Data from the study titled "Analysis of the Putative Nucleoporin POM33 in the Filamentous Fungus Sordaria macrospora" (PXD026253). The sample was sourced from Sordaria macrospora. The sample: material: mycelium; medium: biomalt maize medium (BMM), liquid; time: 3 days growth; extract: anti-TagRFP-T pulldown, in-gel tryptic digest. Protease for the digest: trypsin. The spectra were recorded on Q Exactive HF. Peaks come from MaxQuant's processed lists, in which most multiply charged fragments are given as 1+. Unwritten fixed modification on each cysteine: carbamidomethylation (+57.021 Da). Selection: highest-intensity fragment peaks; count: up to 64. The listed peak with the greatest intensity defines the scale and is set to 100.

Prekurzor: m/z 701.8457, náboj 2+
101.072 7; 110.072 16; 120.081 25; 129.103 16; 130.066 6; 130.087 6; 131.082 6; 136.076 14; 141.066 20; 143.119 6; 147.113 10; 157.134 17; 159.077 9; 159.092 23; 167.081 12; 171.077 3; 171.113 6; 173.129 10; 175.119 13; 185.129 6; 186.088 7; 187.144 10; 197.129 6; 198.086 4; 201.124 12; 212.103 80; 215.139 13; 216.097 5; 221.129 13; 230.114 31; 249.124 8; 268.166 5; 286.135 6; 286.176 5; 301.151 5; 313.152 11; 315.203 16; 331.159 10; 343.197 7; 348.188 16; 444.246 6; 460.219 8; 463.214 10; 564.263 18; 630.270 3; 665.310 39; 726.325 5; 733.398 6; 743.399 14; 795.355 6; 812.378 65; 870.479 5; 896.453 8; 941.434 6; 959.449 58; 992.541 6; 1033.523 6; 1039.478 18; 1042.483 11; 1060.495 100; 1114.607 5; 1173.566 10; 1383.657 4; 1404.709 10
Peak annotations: 147.113 (y1), 348.188 (y3), 463.214 (y4), 564.263 (y5), 665.310 (y6), 812.378 (y7), 959.449 (y8), 1060.495 (y9), 159.077 (b2), 230.114 (b3), 343.197 (b4), 444.246 (b5), 129.103 (y1-H2O), 130.087 (y1-NH3), 331.159 (y3-NH3), 795.355 (y7-NH3), 941.434 (y8-H2O), 1042.483 (y9-H2O), 141.066 (b2-H2O), 212.103 (b3-H2O), 131.082 (a2), 315.203 (a4), 157.134 (int(AI-CO)), 185.129 (int(AI)), 187.144 (int(IT-CO)), 197.129 (int(IT-H2O)), 215.139 (int(IT)), 221.129 (int(TF-CO)), 249.124 (int(TF)), 268.166 (int(TAI-H2O)), 286.176 (int(TAI)), 120.081 (F immonium)
Likeliest peptide: GTAITFFTTDNSK
Match probability: 99%
Mods: none; Chemical formula: C62H95N15O22; Monoisotopic mass: 1401.6776 Da; Explained intensity: 71%; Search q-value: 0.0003; Species: Sordaria macrospora; Neutral mass: 1401.677 Da; Residues the ladder does not order: G1-T2, N11-S12